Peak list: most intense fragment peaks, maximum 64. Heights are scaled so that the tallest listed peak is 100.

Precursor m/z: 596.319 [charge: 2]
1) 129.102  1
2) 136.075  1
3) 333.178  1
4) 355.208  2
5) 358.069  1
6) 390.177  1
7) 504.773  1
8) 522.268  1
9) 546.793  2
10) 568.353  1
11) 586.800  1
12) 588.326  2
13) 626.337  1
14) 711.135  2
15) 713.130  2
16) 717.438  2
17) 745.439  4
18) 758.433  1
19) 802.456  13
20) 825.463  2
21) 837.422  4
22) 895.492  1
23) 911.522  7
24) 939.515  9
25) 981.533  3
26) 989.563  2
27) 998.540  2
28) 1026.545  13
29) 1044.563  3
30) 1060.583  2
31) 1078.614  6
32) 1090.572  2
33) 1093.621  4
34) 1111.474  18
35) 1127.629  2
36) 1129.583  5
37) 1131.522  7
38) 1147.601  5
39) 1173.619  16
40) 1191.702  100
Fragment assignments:
m/z 355.21: b(3)
m/z 390.18: y(3)
m/z 504.77: b(10)-H2O^2+
m/z 717.44: a(7)
m/z 745.44: b(7)
m/z 802.46: b(8)
m/z 837.42: y(8)
m/z 911.52: a(9)
m/z 939.52: b(9)
m/z 1026.55: b(10)
m/z 1090.57: y(10)
Peptide call: TPRPPPVGHSF, high, 99%
PTMs: none
Molecular formula: C55H82N16O14
Monoisotopic mass: 1190.6196 Da
Share of listed intensity explained: 23%
Organism: Homo sapiens
Measured neutral mass: 1190.623 Da
Residues whose order the peaks leave open: P2-R3, P4-V7

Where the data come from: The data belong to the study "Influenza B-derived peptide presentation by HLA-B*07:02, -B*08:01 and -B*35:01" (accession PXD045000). This sample is of Homo sapiens origin. Cryomilled cell lysis, HLA-I immunoaffinity purification with W6/32, acid elution, RP-HPLC fractionation pooled into 9 pools, iRT peptides spiked; DDA LC-MS/MS on Q Exactive Plus. Sample conditions: strain: C1R.B*07:02; material: B-lymphoblastoid cells; genotype: transfected with HLA-B*07:02; treatment: uninfected; extract: HLA class I peptides immunopurified with W6/32 antibody; fraction: pool 3. Digestion protocol: none (no protease).